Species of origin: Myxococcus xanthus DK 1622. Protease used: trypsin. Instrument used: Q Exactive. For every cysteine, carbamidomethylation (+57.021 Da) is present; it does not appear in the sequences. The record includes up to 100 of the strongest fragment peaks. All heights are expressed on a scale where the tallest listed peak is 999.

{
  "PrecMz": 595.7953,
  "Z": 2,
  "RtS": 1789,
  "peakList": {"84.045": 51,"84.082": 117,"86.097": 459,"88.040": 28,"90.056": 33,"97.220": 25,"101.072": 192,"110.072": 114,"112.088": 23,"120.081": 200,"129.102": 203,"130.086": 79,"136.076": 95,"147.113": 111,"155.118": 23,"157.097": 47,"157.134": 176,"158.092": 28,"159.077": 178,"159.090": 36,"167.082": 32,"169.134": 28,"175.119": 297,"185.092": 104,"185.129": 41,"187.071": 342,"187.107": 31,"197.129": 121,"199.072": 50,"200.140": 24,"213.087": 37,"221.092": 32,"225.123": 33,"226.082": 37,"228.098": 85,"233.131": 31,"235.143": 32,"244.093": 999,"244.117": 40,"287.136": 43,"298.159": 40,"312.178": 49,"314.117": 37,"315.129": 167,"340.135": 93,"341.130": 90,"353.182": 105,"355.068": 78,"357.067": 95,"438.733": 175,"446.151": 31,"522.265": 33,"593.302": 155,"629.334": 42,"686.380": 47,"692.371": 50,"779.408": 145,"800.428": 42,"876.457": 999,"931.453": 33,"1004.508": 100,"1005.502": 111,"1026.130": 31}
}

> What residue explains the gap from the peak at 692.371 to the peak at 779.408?
The difference is 87.037, which corresponds to serine (S), residue mass 87.032.

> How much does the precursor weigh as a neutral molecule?
The m/z less the proton mass (1.00728), all multiplied by 2, is 1189.576 Da.

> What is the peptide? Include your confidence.
#1 DAGAPSVAAFER [99%]

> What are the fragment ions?
84.045 = imm(E-H2O) | 88.040 = a1 | 112.088 = imm(R-NH3) | 120.081 = imm(F) | 157.097 = internal-PS-CO | 158.092 = y1-NH3 | 159.077 = a2 | 167.082 = internal-PS-H2O | 175.119 = y1 | 185.092 = internal-PS | 187.071 = b2 | 187.107 = internal-SV | 226.082 = b3-H2O | 244.093 = b3 | 287.136 = y2-NH3 | 315.129 = b4 | 438.733 = y8²⁺ | 522.265 = y4 | 593.302 = y5 | 692.371 = y6 | 779.408 = y7 | 876.457 = y8 | 1004.508 = y10

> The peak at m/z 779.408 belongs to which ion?
mz=779.408; ion=y7; description=the last 7 residues (SVAAFER), charge 1+

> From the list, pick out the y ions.
y1, y4, y5, y6, y7, y8 and y10.

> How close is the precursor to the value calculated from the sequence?
The computed m/z is 595.7937; the error is therefore +2.8 ppm.